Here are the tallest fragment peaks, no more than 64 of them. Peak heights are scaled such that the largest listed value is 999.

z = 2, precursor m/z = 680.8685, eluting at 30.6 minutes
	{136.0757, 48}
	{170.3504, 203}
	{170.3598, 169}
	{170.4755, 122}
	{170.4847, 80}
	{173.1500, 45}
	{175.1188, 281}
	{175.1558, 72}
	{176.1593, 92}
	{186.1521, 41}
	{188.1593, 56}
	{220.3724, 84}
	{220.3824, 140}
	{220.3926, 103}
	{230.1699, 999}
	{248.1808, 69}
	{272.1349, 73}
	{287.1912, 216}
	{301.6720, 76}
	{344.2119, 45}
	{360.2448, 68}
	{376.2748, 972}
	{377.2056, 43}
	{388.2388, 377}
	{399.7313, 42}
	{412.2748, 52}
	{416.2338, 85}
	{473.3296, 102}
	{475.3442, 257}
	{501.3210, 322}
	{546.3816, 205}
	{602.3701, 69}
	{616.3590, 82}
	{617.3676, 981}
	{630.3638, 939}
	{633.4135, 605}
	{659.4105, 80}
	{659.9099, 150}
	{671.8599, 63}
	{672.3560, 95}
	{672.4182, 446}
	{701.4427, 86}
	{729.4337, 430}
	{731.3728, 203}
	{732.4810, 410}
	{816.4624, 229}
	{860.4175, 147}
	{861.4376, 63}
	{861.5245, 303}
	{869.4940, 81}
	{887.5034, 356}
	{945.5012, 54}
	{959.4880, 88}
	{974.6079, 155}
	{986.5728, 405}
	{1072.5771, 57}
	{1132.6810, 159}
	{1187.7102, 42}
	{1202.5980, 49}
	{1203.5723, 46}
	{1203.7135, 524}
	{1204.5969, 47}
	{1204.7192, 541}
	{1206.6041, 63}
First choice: [+229.1629]-GESLDEVLNR
Match confidence: 99%
PTMs: a TMT 6/10/11-plex tag on the N-terminus | Elemental formula: C54[13C]4H98N15[15N]O21 | Theoretical neutral mass: 1359.7197 Da | Matched intensity: 30% | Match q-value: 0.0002 | From protein: SRP54-type proteins GTP-binding domain-containing protein (DQK91_19685, A0A6P1ZB55) | Protein positions: 262-271 | Measured neutral mass: 1359.722 Da
Marked peaks: [(175.12, "y1"), (501.32, "y4"), (630.36, "y5"), (945.50, "y8"), (287.19, "b1"), (416.23, "b2"), (616.36, "b4"), (731.37, "b5"), (860.42, "b6"), (959.49, "b7"), (1072.58, "b8"), (272.13, "y2-NH3"), (388.24, "a2"), (671.86, "parent-H2O^2+"), (672.36, "parent-NH3^2+"), (230.17, "intact tag")]

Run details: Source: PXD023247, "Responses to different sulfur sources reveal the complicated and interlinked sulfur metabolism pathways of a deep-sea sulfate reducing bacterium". Species: Oceanidesulfovibrio marinus. Conditions of this sample: run type: fraction series; strain: CS1; material: cells. The digestion used trypsin. MS2 spectra: HCD, acquired on Q Exactive Plus.